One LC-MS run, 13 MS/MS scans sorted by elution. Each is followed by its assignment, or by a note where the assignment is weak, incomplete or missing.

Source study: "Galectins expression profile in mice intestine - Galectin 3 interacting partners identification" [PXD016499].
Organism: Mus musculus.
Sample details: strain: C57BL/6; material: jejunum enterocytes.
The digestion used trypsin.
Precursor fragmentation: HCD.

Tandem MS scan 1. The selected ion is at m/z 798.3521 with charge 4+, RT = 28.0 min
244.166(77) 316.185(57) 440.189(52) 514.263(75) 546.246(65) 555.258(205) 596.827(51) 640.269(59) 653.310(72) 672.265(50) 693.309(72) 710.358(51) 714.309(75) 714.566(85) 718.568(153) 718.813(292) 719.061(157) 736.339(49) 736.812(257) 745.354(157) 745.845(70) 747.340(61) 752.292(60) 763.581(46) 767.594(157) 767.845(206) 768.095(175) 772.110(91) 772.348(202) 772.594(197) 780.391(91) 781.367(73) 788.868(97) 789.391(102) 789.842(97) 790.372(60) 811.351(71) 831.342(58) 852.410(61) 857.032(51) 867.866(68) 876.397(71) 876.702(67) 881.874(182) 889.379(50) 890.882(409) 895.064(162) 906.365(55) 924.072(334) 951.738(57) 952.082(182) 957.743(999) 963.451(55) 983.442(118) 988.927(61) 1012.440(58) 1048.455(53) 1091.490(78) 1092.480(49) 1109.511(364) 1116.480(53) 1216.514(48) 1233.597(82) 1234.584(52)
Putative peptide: no confident match

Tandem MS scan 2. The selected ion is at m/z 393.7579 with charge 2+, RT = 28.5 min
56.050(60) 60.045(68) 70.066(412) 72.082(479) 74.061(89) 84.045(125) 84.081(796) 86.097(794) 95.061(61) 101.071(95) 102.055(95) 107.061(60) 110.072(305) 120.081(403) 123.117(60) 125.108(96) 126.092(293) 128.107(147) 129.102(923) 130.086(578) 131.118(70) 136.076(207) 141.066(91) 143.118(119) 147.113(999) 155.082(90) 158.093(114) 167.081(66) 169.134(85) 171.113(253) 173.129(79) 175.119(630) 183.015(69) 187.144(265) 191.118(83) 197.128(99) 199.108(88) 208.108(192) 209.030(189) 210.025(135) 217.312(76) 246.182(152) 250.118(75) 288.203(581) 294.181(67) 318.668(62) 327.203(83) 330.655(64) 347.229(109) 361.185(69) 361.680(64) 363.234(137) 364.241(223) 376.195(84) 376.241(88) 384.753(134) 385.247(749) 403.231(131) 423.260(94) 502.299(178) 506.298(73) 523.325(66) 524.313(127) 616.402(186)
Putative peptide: [Acetyl]-KGVITVK
Est. probability: 0.90
Not ruled out: none
Annotation:
56.050(60)[?] 60.045(68)[?] 70.066(412)[?] 72.082(479)[immonium V] 74.061(89)[immonium T] 84.045(125)[?] 84.081(796)[immonium K-NH3] 86.097(794)[immonium L/I] 95.061(61)[?] 101.071(95)[?] 102.055(95)[?] 107.061(60)[?] 110.072(305)[?] 120.081(403)[?] 123.117(60)[?] 125.108(96)[?] 126.092(293)[?] 128.107(147)[?] 129.102(923)[y1-H2O] 130.086(578)[y1-NH3] 131.118(70)[?] 136.076(207)[?] 141.066(91)[?] 143.118(119)[a1] 147.113(999)[y1] 155.082(90)[?] 158.093(114)[?] 167.081(66)[?] 169.134(85)[?] 171.113(253)[b1] 173.129(79)[?] 175.119(630)[?] 183.015(69)[?] 187.144(265)[?] 191.118(83)[?] 197.128(99)[?] 199.108(88)[?] 208.108(192)[?] 209.030(189)[?] 210.025(135)[?] 217.312(76)[?] 246.182(152)[y2] 250.118(75)[?] 288.203(581)[?] 294.181(67)[?] 318.668(62)[?] 327.203(83)[b3] 330.655(64)[?] 347.229(109)[y3] 361.185(69)[?] 361.680(64)[?] 363.234(137)[?] 364.241(223)[?] 376.195(84)[?] 376.241(88)[?] 384.753(134)[p-H2O++] 385.247(749)[p-NH3++] 403.231(131)[?] 423.260(94)[b4-NH3] 502.299(178)[?] 506.298(73)[?] 523.325(66)[b5-H2O] 524.313(127)[b5-NH3] 616.402(186)[y6]

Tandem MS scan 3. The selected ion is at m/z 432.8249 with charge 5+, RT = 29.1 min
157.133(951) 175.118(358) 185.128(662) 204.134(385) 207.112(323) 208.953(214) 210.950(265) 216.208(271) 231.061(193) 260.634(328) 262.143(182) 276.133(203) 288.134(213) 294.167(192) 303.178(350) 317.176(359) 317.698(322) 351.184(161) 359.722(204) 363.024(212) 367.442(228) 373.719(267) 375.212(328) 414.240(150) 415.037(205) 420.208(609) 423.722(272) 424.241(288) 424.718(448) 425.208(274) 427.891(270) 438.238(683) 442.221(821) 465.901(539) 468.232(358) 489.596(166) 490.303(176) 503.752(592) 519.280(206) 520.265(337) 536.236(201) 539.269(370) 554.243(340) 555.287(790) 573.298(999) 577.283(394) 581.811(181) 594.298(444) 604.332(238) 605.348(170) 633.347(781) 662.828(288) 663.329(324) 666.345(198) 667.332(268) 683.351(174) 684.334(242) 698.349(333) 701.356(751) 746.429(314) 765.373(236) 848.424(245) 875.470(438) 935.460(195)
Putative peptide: none found

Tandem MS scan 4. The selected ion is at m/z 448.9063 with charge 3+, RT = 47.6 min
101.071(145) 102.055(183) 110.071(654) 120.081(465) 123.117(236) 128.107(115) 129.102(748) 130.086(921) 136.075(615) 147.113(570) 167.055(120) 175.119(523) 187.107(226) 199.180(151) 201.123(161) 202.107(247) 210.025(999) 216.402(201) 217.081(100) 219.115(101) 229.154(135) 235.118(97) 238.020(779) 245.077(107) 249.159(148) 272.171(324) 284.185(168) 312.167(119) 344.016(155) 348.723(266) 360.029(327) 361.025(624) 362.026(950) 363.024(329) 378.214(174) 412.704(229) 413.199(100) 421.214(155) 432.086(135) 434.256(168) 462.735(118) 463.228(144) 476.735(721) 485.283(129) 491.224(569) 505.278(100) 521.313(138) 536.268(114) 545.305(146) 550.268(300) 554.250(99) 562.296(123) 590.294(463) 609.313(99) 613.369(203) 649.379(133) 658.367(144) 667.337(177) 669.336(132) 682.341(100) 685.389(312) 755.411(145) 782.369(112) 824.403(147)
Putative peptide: [Acetyl]-RYEVPHQFVK
Est. probability: 0.80
Not ruled out: none
Annotation:
101.071(145)[immonium Q] 102.055(183)[immonium E] 110.071(654)[immonium H] 120.081(465)[immonium F] 123.117(236)[?] 128.107(115)[?] 129.102(748)[y1-H2O] 130.086(921)[y1-NH3] 136.075(615)[immonium Y] 147.113(570)[y1] 167.055(120)[?] 175.119(523)[?] 187.107(226)[?] 199.180(151)[?] 201.123(161)[?] 202.107(247)[?] 210.025(999)[?] 216.402(201)[?] 217.081(100)[?] 219.115(101)[?] 229.154(135)[y2-NH3] 235.118(97)[?] 238.020(779)[?] 245.077(107)[?] 249.159(148)[?] 272.171(324)[?] 284.185(168)[?] 312.167(119)[?] 344.016(155)[?] 348.723(266)[?] 360.029(327)[?] 361.025(624)[?] 362.026(950)[?] 363.024(329)[?] 378.214(174)[y6++] 412.704(229)[b6++] 413.199(100)[?] 421.214(155)[?] 432.086(135)[?] 434.256(168)[?] 462.735(118)[?] 463.228(144)[a3] 476.735(721)[b7++] 485.283(129)[?] 491.224(569)[b3] 505.278(100)[?] 521.313(138)[?] 536.268(114)[?] 545.305(146)[?] 550.268(300)[b8++] 554.250(99)[?] 562.296(123)[a4] 590.294(463)[b4] 609.313(99)[internal PHQFV] 613.369(203)[?] 649.379(133)[?] 658.367(144)[y5] 667.337(177)[?] 669.336(132)[b5-H2O] 682.341(100)[?] 685.389(312)[?] 755.411(145)[?] 782.369(112)[?] 824.403(147)[b6]

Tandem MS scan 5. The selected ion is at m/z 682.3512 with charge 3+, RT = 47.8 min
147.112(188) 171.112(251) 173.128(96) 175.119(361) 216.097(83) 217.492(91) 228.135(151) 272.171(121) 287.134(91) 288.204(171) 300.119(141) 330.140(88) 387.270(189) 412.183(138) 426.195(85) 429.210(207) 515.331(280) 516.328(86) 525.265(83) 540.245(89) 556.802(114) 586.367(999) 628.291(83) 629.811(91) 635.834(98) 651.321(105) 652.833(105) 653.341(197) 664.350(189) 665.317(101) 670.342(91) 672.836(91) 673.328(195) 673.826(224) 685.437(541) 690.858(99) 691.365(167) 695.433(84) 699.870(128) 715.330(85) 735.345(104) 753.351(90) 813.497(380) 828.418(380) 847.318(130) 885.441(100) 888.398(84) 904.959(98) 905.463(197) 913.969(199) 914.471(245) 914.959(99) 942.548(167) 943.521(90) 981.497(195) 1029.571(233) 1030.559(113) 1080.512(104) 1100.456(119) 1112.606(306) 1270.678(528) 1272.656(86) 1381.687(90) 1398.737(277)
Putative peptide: IGGTNVQGM[Carbamidomethyl]TSEQVAQVLR
Est. probability: 0.70
Not ruled out: none
Annotation:
147.112(188)[?] 171.112(251)[b2] 173.128(96)[?] 175.119(361)[y1] 216.097(83)[internal TN] 217.492(91)[?] 228.135(151)[b3] 272.171(121)[?] 287.134(91)[?] 288.204(171)[y2] 300.119(141)[?] 330.140(88)[internal GGTN] 387.270(189)[y3] 412.183(138)[?] 426.195(85)[b5-NH3] 429.210(207)[?] 515.331(280)[y4] 516.328(86)[?] 525.265(83)[b6-NH3] 540.245(89)[?] 556.802(114)[y10-H2O++] 586.367(999)[y5] 628.291(83)[?] 629.811(91)[?] 635.834(98)[?] 651.321(105)[?] 652.833(105)[?] 653.341(197)[?] 664.350(189)[?] 665.317(101)[?] 670.342(91)[?] 672.836(91)[?] 673.328(195)[?] 673.826(224)[?] 685.437(541)[y6] 690.858(99)[?] 691.365(167)[?] 695.433(84)[?] 699.870(128)[?] 715.330(85)[?] 735.345(104)[?] 753.351(90)[?] 813.497(380)[y7] 828.418(380)[?] 847.318(130)[?] 885.441(100)[?] 888.398(84)[?] 904.959(98)[?] 905.463(197)[?] 913.969(199)[?] 914.471(245)[?] 914.959(99)[?] 942.548(167)[y8] 943.521(90)[?] 981.497(195)[?] 1029.571(233)[y9] 1030.559(113)[?] 1080.512(104)[?] 1100.456(119)[?] 1112.606(306)[y10-H2O] 1270.678(528)[?] 1272.656(86)[?] 1381.687(90)[?] 1398.737(277)[?]

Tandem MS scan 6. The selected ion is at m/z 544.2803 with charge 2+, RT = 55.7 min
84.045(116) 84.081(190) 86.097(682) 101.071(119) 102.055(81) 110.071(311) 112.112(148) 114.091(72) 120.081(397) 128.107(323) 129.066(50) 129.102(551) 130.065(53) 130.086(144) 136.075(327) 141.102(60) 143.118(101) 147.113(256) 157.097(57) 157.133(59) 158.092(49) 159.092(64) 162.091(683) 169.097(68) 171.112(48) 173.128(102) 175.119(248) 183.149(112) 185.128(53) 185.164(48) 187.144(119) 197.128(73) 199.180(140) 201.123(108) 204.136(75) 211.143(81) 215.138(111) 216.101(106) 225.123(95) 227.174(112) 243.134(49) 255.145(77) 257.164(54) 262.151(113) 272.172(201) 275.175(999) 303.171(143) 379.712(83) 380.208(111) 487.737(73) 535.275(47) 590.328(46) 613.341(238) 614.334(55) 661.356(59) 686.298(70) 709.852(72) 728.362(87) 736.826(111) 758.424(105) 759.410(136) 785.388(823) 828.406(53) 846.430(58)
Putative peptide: [Delta:H(2)C(2)]-IYGDGNAVPR
Est. probability: 0.65
Not ruled out: none
Annotation:
84.045(116)[?] 84.081(190)[?] 86.097(682)[immonium L/I] 101.071(119)[?] 102.055(81)[?] 110.071(311)[?] 112.112(148)[a1] 114.091(72)[?] 120.081(397)[?] 128.107(323)[?] 129.066(50)[?] 129.102(551)[?] 130.065(53)[?] 130.086(144)[?] 136.075(327)[immonium Y] 141.102(60)[?] 143.118(101)[?] 147.113(256)[?] 157.097(57)[?] 157.133(59)[?] 158.092(49)[y1-NH3] 159.092(64)[?] 162.091(683)[?] 169.097(68)[?] 171.112(48)[?] 173.128(102)[?] 175.119(248)[y1] 183.149(112)[?] 185.128(53)[?] 185.164(48)[?] 187.144(119)[?] 197.128(73)[?] 199.180(140)[?] 201.123(108)[?] 204.136(75)[?] 211.143(81)[?] 215.138(111)[?] 216.101(106)[?] 225.123(95)[?] 227.174(112)[?] 243.134(49)[?] 255.145(77)[y2-NH3] 257.164(54)[?] 262.151(113)[?] 272.172(201)[y2] 275.175(999)[a2] 303.171(143)[b2] 379.712(83)[?] 380.208(111)[?] 487.737(73)[?] 535.275(47)[p-H2O++] 590.328(46)[?] 613.341(238)[y6] 614.334(55)[?] 661.356(59)[?] 686.298(70)[?] 709.852(72)[?] 728.362(87)[y7] 736.826(111)[?] 758.424(105)[?] 759.410(136)[?] 785.388(823)[y8] 828.406(53)[?] 846.430(58)[?]

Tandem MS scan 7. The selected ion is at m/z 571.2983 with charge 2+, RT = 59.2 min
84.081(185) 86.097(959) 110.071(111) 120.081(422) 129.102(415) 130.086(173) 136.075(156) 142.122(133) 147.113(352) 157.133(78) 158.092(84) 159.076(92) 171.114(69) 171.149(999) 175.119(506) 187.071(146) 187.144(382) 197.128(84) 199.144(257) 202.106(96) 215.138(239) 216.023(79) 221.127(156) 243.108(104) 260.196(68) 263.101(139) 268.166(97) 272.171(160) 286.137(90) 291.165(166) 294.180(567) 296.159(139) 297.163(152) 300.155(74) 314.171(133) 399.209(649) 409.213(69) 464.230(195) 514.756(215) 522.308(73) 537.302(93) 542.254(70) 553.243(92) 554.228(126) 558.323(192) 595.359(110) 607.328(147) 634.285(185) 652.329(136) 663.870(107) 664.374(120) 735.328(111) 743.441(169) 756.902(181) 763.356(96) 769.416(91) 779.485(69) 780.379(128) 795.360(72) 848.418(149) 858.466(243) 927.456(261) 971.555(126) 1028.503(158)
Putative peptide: ITFQDKDFK
Est. probability: 0.99
Not ruled out: none
Annotation:
84.081(185)[immonium K-NH3] 86.097(959)[immonium L/I] 110.071(111)[?] 120.081(422)[immonium F] 129.102(415)[y1-H2O] 130.086(173)[y1-NH3] 136.075(156)[?] 142.122(133)[?] 147.113(352)[y1] 157.133(78)[?] 158.092(84)[?] 159.076(92)[?] 171.114(69)[?] 171.149(999)[?] 175.119(506)[?] 187.071(146)[?] 187.144(382)[a2] 197.128(84)[b2-H2O] 199.144(257)[?] 202.106(96)[?] 215.138(239)[b2] 216.023(79)[?] 221.127(156)[?] 243.108(104)[?] 260.196(68)[?] 263.101(139)[?] 268.166(97)[?] 272.171(160)[?] 286.137(90)[?] 291.165(166)[?] 294.180(567)[y2] 296.159(139)[?] 297.163(152)[?] 300.155(74)[?] 314.171(133)[?] 399.209(649)[?] 409.213(69)[?] 464.230(195)[y7++] 514.756(215)[y8++] 522.308(73)[?] 537.302(93)[y4] 542.254(70)[?] 553.243(92)[?] 554.228(126)[?] 558.323(192)[?] 595.359(110)[?] 607.328(147)[?] 634.285(185)[?] 652.329(136)[y5] 663.870(107)[?] 664.374(120)[?] 735.328(111)[?] 743.441(169)[?] 756.902(181)[?] 763.356(96)[y6-NH3] 769.416(91)[?] 779.485(69)[?] 780.379(128)[?] 795.360(72)[?] 848.418(149)[b7] 858.466(243)[?] 927.456(261)[y7] 971.555(126)[?] 1028.503(158)[y8]

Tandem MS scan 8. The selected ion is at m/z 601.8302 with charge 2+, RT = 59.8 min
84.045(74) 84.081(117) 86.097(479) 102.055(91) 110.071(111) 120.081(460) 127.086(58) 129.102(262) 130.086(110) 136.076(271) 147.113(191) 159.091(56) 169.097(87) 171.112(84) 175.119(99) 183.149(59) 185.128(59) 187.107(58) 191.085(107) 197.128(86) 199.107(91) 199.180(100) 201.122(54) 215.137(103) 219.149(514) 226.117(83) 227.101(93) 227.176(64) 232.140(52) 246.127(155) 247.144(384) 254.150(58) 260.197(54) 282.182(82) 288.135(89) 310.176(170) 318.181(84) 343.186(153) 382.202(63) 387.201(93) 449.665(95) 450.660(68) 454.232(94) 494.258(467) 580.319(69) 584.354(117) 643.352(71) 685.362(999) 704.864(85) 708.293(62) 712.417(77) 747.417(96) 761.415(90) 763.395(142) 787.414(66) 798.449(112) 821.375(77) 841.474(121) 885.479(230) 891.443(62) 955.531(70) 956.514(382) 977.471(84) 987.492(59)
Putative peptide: VFASLPQVE[Carbamidomethyl]R
Est. probability: 0.70
Not ruled out: none
Annotation:
84.045(74)[immonium Q-NH3] 84.081(117)[?] 86.097(479)[immonium L/I] 102.055(91)[?] 110.071(111)[?] 120.081(460)[immonium F] 127.086(58)[?] 129.102(262)[?] 130.086(110)[?] 136.076(271)[?] 147.113(191)[?] 159.091(56)[?] 169.097(87)[?] 171.112(84)[?] 175.119(99)[y1] 183.149(59)[?] 185.128(59)[?] 187.107(58)[?] 191.085(107)[?] 197.128(86)[?] 199.107(91)[?] 199.180(100)[?] 201.122(54)[internal SL] 215.137(103)[?] 219.149(514)[a2] 226.117(83)[internal PQ] 227.101(93)[?] 227.176(64)[?] 232.140(52)[?] 246.127(155)[?] 247.144(384)[b2] 254.150(58)[?] 260.197(54)[?] 282.182(82)[?] 288.135(89)[?] 310.176(170)[?] 318.181(84)[b3] 343.186(153)[y5++] 382.202(63)[?] 387.201(93)[b4-H2O] 449.665(95)[?] 450.660(68)[?] 454.232(94)[?] 494.258(467)[?] 580.319(69)[?] 584.354(117)[?] 643.352(71)[?] 685.362(999)[y5] 704.864(85)[?] 708.293(62)[?] 712.417(77)[?] 747.417(96)[?] 761.415(90)[?] 763.395(142)[?] 787.414(66)[?] 798.449(112)[y6] 821.375(77)[?] 841.474(121)[?] 885.479(230)[y7] 891.443(62)[?] 955.531(70)[?] 956.514(382)[y8] 977.471(84)[?] 987.492(59)[?]

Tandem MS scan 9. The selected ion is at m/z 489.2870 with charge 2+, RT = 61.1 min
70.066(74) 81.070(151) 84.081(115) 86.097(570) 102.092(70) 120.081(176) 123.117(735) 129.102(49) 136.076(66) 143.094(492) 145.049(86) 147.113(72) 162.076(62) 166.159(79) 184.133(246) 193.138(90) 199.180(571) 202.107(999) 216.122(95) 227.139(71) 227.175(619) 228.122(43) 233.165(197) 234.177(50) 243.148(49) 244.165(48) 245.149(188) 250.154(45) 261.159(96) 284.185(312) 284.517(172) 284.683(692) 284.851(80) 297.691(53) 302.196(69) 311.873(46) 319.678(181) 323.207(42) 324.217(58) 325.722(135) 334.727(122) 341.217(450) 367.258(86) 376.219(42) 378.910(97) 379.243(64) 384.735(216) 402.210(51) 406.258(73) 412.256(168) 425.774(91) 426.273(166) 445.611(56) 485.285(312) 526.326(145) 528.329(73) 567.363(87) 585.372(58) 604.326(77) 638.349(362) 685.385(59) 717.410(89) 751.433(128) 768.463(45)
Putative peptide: [Acetyl]-LAYTLLNK
Est. probability: 0.30
Not ruled out: none
Annotation:
70.066(74)[?] 81.070(151)[?] 84.081(115)[immonium K-NH3] 86.097(570)[immonium L/I] 102.092(70)[?] 120.081(176)[?] 123.117(735)[?] 129.102(49)[y1-H2O] 136.076(66)[immonium Y] 143.094(492)[?] 145.049(86)[?] 147.113(72)[y1] 162.076(62)[?] 166.159(79)[?] 184.133(246)[?] 193.138(90)[?] 199.180(571)[?] 202.107(999)[?] 216.122(95)[?] 227.139(71)[b2] 227.175(619)[?] 228.122(43)[?] 233.165(197)[?] 234.177(50)[?] 243.148(49)[?] 244.165(48)[y4++] 245.149(188)[?] 250.154(45)[?] 261.159(96)[y2] 284.185(312)[?] 284.517(172)[?] 284.683(692)[?] 284.851(80)[?] 297.691(53)[?] 302.196(69)[?] 311.873(46)[?] 319.678(181)[?] 323.207(42)[?] 324.217(58)[?] 325.722(135)[?] 334.727(122)[?] 341.217(450)[?] 367.258(86)[?] 376.219(42)[y6++] 378.910(97)[?] 379.243(64)[?] 384.735(216)[?] 402.210(51)[?] 406.258(73)[?] 412.256(168)[?] 425.774(91)[?] 426.273(166)[?] 445.611(56)[?] 485.285(312)[?] 526.326(145)[?] 528.329(73)[?] 567.363(87)[?] 585.372(58)[?] 604.326(77)[b5] 638.349(362)[?] 685.385(59)[?] 717.410(89)[b6] 751.433(128)[y6] 768.463(45)[?]

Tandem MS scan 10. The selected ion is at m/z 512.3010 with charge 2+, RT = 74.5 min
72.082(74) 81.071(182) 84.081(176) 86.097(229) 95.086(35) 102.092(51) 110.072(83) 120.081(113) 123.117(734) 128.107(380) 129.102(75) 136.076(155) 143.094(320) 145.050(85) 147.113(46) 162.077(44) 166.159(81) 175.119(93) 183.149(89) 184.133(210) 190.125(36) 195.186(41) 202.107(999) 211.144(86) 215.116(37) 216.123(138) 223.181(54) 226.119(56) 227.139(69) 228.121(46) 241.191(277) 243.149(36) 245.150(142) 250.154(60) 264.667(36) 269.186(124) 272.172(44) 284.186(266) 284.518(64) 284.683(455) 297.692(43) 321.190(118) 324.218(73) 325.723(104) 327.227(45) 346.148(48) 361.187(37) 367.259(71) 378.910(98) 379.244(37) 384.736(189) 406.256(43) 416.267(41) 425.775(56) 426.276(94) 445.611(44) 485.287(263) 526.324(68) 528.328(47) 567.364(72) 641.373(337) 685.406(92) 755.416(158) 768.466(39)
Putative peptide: [Acetyl]-LLNPQGAIR
Est. probability: 0.40
Not ruled out: none
Annotation:
72.082(74)[?] 81.071(182)[?] 84.081(176)[?] 86.097(229)[immonium L/I] 95.086(35)[?] 102.092(51)[?] 110.072(83)[?] 120.081(113)[?] 123.117(734)[?] 128.107(380)[a1] 129.102(75)[?] 136.076(155)[?] 143.094(320)[?] 145.050(85)[?] 147.113(46)[?] 162.077(44)[?] 166.159(81)[?] 175.119(93)[y1] 183.149(89)[?] 184.133(210)[?] 190.125(36)[?] 195.186(41)[?] 202.107(999)[?] 211.144(86)[?] 215.116(37)[?] 216.123(138)[?] 223.181(54)[?] 226.119(56)[?] 227.139(69)[?] 228.121(46)[?] 241.191(277)[a2] 243.149(36)[?] 245.150(142)[?] 250.154(60)[?] 264.667(36)[?] 269.186(124)[b2] 272.172(44)[?] 284.186(266)[?] 284.518(64)[?] 284.683(455)[?] 297.692(43)[?] 321.190(118)[y6++] 324.218(73)[?] 325.723(104)[?] 327.227(45)[?] 346.148(48)[?] 361.187(37)[?] 367.259(71)[?] 378.910(98)[?] 379.244(37)[?] 384.736(189)[?] 406.256(43)[?] 416.267(41)[?] 425.775(56)[?] 426.276(94)[?] 445.611(44)[?] 485.287(263)[?] 526.324(68)[?] 528.328(47)[?] 567.364(72)[?] 641.373(337)[y6] 685.406(92)[?] 755.416(158)[y7] 768.466(39)[?]

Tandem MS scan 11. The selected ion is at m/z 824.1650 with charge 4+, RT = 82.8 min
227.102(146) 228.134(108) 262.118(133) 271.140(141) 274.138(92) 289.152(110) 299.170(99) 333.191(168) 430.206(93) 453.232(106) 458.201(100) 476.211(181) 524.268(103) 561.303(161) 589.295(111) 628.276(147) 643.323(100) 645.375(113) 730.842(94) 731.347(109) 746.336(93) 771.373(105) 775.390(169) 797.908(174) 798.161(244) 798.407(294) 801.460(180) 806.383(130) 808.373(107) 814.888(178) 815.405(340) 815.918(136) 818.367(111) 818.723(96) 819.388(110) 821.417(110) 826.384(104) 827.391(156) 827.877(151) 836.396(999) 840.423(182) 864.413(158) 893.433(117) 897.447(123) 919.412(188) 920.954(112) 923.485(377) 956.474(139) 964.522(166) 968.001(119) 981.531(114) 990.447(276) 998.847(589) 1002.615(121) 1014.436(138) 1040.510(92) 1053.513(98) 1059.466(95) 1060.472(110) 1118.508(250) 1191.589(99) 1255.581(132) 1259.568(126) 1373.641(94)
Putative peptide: none found

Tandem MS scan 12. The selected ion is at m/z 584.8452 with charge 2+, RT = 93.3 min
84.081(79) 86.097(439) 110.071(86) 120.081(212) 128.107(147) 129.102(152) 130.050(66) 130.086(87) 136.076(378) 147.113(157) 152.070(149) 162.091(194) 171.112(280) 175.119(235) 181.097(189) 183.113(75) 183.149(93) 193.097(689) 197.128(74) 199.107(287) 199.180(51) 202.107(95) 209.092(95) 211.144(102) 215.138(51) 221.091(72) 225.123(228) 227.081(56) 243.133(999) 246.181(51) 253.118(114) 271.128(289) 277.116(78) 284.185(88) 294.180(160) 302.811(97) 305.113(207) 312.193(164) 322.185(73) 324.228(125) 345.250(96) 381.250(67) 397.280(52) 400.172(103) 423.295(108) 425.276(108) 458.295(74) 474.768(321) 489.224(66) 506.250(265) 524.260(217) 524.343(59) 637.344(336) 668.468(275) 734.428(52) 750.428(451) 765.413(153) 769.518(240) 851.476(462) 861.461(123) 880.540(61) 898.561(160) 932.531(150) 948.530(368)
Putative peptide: [Acetyl]-DLETPIIVVK
Est. probability: 0.55
Not ruled out: none
Annotation:
84.081(79)[immonium K-NH3] 86.097(439)[immonium L/I] 110.071(86)[?] 120.081(212)[?] 128.107(147)[?] 129.102(152)[y1-H2O] 130.050(66)[a1] 130.086(87)[y1-NH3] 136.076(378)[?] 147.113(157)[y1] 152.070(149)[?] 162.091(194)[?] 171.112(280)[?] 175.119(235)[?] 181.097(189)[?] 183.113(75)[?] 183.149(93)[?] 193.097(689)[?] 197.128(74)[?] 199.107(287)[?] 199.180(51)[?] 202.107(95)[?] 209.092(95)[?] 211.144(102)[?] 215.138(51)[?] 221.091(72)[?] 225.123(228)[?] 227.081(56)[?] 243.133(999)[a2] 246.181(51)[y2] 253.118(114)[b2-H2O] 271.128(289)[b2] 277.116(78)[?] 284.185(88)[?] 294.180(160)[internal TPI-H2O] 302.811(97)[?] 305.113(207)[?] 312.193(164)[internal TPI] 322.185(73)[?] 324.228(125)[internal PII] 345.250(96)[y3] 381.250(67)[?] 397.280(52)[?] 400.172(103)[b3] 423.295(108)[internal PIIV] 425.276(108)[internal TPII] 458.295(74)[?] 474.768(321)[?] 489.224(66)[?] 506.250(265)[?] 524.260(217)[?] 524.343(59)[?] 637.344(336)[?] 668.468(275)[y6] 734.428(52)[?] 750.428(451)[?] 765.413(153)[?] 769.518(240)[y7] 851.476(462)[?] 861.461(123)[?] 880.540(61)[?] 898.561(160)[y8] 932.531(150)[?] 948.530(368)[?]

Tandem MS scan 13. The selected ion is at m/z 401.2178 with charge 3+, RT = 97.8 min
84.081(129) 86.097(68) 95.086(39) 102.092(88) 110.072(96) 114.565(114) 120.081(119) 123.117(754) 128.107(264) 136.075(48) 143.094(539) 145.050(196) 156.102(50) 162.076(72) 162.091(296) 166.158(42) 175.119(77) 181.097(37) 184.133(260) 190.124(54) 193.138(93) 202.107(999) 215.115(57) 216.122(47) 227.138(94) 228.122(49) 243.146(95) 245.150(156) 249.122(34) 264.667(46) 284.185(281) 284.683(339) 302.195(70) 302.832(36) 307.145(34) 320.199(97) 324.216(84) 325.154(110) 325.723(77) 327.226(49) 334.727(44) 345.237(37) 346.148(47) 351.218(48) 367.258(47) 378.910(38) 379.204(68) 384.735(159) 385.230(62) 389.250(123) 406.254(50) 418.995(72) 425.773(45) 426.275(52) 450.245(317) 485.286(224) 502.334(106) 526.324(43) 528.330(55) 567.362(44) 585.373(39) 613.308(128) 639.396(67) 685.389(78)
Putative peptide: [Acetyl]-LEFMHILTR
Est. probability: 0.45
Not ruled out: none
Annotation:
84.081(129)[?] 86.097(68)[immonium L/I] 95.086(39)[?] 102.092(88)[?] 110.072(96)[immonium H] 114.565(114)[?] 120.081(119)[immonium F] 123.117(754)[?] 128.107(264)[a1] 136.075(48)[?] 143.094(539)[?] 145.050(196)[?] 156.102(50)[b1] 162.076(72)[?] 162.091(296)[?] 166.158(42)[?] 175.119(77)[y1] 181.097(37)[?] 184.133(260)[?] 190.124(54)[?] 193.138(93)[?] 202.107(999)[?] 215.115(57)[?] 216.122(47)[?] 227.138(94)[?] 228.122(49)[?] 243.146(95)[?] 245.150(156)[?] 249.122(34)[?] 264.667(46)[?] 284.185(281)[?] 284.683(339)[?] 302.195(70)[?] 302.832(36)[?] 307.145(34)[?] 320.199(97)[y5++] 324.216(84)[?] 325.154(110)[?] 325.723(77)[?] 327.226(49)[?] 334.727(44)[?] 345.237(37)[?] 346.148(47)[?] 351.218(48)[?] 367.258(47)[?] 378.910(38)[?] 379.204(68)[?] 384.735(159)[?] 385.230(62)[?] 389.250(123)[y3] 406.254(50)[?] 418.995(72)[?] 425.773(45)[?] 426.275(52)[?] 450.245(317)[y7-H2O++] 485.286(224)[?] 502.334(106)[y4] 526.324(43)[?] 528.330(55)[?] 567.362(44)[?] 585.373(39)[?] 613.308(128)[?] 639.396(67)[y5] 685.389(78)[?]